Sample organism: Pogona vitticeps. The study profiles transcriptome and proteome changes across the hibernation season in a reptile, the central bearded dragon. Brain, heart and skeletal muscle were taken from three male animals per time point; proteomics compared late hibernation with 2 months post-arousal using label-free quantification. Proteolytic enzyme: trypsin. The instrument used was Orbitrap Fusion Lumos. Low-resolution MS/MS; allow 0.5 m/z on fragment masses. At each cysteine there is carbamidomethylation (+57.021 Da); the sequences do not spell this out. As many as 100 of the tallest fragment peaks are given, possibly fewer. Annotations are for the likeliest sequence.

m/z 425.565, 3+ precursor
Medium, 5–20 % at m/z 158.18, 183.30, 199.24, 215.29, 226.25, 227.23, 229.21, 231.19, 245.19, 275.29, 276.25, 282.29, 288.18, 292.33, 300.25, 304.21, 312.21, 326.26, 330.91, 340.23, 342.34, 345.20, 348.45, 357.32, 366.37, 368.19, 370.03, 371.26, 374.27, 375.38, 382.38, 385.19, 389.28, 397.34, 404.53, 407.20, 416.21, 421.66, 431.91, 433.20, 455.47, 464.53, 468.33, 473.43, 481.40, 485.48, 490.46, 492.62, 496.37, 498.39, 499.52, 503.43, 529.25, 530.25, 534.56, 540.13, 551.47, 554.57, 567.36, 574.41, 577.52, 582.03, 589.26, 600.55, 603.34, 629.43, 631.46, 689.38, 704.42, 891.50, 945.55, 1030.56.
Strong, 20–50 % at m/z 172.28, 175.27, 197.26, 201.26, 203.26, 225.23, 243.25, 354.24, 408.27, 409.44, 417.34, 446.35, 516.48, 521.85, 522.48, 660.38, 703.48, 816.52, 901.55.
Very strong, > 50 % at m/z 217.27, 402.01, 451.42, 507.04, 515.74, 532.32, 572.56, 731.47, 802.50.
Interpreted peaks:
802.50 → y7
217.27 → a2
572.56 → y10++
532.32 → y4
402.01 → y7++
515.74 → y9++
731.47 → y6
451.42 → y8++
660.38 → y5
417.34 → y3
901.55 → y8
175.27 → y1
366.37 → y6++
330.91 → y5++
158.18 → y1-NH3
245.19 → b2
374.27 → b3
1030.56 → y9
304.21 → y2
Top candidate: MIEVAAKDIER - secure, 99%
Modifications: none
Share of listed intensity explained: 38%
From protein: Cytosolic non-specific dipeptidase (CNDP2, A0ABM5GB30)
Order not shown by the fragments: none